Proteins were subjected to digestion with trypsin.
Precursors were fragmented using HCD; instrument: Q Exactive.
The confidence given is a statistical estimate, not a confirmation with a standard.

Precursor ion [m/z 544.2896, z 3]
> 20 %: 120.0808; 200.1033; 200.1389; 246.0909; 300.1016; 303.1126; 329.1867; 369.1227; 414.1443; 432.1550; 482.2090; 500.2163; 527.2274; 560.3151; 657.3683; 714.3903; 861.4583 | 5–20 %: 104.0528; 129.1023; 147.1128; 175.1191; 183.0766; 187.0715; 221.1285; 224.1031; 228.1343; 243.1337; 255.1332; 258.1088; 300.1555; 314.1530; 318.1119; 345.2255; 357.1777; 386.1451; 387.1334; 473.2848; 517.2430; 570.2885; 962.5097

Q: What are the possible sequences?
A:
1. AQLDAAVTFGPSQVAR | 99%

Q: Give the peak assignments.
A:
imm(F)	120.0808
y1	175.1191
b2-NH3	183.0766
int. DA	187.0715
b2	200.1033
int. QV-CO	200.1389
int. QV	228.1343
int. DAA	258.1088
int. LDA	300.1555
y6²⁺	329.1867
y3	345.2255
int. QLD	357.1777
y4	473.2848
y5	560.3151
b6	570.2885
y6	657.3683
y7	714.3903
y8	861.4583
y9	962.5097

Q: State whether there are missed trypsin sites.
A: No site was missed.